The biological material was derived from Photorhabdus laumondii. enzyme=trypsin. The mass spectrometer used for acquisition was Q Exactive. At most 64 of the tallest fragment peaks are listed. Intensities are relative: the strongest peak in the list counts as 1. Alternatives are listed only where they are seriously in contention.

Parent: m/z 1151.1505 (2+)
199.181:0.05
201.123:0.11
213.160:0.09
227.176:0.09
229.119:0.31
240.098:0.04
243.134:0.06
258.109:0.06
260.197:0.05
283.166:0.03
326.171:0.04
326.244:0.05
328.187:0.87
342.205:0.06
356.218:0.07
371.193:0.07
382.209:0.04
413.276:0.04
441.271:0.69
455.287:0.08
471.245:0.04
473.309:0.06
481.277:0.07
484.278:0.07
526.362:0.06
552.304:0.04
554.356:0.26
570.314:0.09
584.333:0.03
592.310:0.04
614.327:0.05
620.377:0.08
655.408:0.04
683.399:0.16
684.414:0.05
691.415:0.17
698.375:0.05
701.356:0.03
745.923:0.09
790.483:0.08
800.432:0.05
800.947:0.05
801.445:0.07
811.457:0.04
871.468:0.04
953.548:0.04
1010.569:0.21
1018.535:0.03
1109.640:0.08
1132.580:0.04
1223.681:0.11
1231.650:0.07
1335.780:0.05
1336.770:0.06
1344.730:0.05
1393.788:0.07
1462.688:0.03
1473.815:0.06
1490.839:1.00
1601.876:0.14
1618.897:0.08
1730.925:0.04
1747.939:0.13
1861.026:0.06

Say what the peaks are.
199.181 [int. LL-28] | 201.123 [a2] | 213.160 [int. IV] | 227.176 [int. LL] | 229.119 [b2] | 240.098 [int. EQ-18] | 243.134 [int. LE] | 258.109 [int. EQ] | 260.197 [y2] | 326.244 [int. IVL] | 328.187 [b3] | 356.218 [int. LLE] | 371.193 [int. LEQ] | 382.209 [int. PGLN] | 413.276 [a4] | 441.271 [b4] | 455.287 [int. VLLE] | 473.309 [y4] | 481.277 [int. PGLNV] | 484.278 [int. LLEQ] | 526.362 [a5] | 554.356 [b5] | 620.377 [y5] | 655.408 [a6] | 683.399 [b6] | 684.414 [b6+i] | 691.415 [y6] | 745.923 [y14^2] | 790.483 [y7] | 801.445 [y15-17^2] | 811.457 [b7] | 953.548 [y8] | 1010.569 [y9] | 1109.640 [y10] | 1223.681 [y11] | 1336.770 [y12] | 1393.788 [y13] | 1473.815 [y14-17] | 1490.839 [y14] | 1601.876 [y15-17] | 1618.897 [y15] | 1730.925 [y16-17] | 1747.939 [y16] | 1861.026 [y17]

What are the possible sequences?
DIVLLEQPGLNVGYVAFNVIK
Reliability: 99%

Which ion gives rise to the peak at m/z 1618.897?
m/z 1618.897, ion y15, the last 15 residues (QPGLNVGYVAFNVIK), charge 1+.

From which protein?
ABC transporter substrate-binding protein (GPY51_08030, A0A6L9JHH2), residues 281 to 301.

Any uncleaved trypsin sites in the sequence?
No, none.